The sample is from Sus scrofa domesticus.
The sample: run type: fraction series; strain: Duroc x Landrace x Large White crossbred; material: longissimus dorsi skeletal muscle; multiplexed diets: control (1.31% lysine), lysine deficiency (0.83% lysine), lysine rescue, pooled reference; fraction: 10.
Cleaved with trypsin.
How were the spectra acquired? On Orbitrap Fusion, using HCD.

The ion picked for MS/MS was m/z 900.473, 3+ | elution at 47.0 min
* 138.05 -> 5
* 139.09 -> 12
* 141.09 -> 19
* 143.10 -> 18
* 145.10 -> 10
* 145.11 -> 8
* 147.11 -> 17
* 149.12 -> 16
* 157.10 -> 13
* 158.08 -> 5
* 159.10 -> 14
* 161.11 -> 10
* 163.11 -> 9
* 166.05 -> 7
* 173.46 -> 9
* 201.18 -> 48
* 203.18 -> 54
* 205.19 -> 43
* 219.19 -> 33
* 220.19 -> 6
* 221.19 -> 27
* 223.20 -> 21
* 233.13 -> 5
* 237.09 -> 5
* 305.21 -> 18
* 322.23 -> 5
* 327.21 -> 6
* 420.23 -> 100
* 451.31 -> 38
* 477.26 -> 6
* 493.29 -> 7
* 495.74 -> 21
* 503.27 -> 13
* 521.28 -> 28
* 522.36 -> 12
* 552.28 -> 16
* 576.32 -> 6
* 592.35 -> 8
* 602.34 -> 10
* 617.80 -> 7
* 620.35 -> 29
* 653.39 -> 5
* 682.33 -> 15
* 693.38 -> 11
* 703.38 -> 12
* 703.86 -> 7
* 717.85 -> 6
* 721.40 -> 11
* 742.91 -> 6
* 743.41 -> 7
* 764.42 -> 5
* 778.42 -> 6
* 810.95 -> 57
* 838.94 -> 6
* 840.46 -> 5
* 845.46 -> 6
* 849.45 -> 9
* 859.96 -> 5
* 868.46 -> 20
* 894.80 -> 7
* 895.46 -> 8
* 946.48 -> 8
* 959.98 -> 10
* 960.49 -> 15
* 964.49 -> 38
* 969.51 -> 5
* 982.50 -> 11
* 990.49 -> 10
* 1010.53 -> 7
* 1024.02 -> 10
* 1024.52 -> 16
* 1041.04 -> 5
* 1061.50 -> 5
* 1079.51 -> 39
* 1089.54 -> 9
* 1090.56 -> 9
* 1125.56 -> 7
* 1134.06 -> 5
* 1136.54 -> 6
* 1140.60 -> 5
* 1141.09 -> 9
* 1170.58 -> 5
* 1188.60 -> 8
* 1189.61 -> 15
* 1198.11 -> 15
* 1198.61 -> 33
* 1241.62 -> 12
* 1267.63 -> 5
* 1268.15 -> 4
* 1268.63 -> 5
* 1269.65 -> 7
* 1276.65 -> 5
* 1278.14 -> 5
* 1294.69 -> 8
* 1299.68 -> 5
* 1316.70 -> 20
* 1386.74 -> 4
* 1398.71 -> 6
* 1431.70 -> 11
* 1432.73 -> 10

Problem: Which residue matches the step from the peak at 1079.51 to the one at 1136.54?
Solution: The residue matching the gap of 57.03 is glycine (G), residue mass 57.02.

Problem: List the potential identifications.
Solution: [iTRAQ8plex]-DTVTQDN[Deamidated]GIRPSSLEQMAK[iTRAQ8plex], probability 99%

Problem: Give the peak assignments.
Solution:
m/z 451.31: y1
m/z 522.36: y2
m/z 653.39: y3
m/z 1294.69: y9
m/z 810.95: y12^2
m/z 868.46: y13^2
m/z 1140.60: y18^2
m/z 420.23: b1
m/z 521.28: b2
m/z 620.35: b3
m/z 721.40: b4
m/z 849.45: b5
m/z 964.49: b6
m/z 1079.51: b7
m/z 1136.54: b8
m/z 703.38: b10^2
m/z 838.94: b13^2
m/z 895.46: b14^2
m/z 959.98: b15^2
m/z 1024.02: b16^2
m/z 1089.54: b17^2
m/z 764.42: y4-NH3
m/z 859.96: y13-NH3^2
m/z 503.27: b2-H2O
m/z 602.34: b3-H2O
m/z 946.48: b6-H2O
m/z 1061.50: b7-H2O
m/z 493.29: a2
m/z 592.35: a3
m/z 894.80: p-NH3^3
m/z 327.21: int(GIR)
m/z 1024.52: b16^2 M+1

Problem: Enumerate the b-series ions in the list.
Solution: b1, b2, b3, b4, b5, b6, b7, b8, b10, b13, b14, b15, b16 and b17.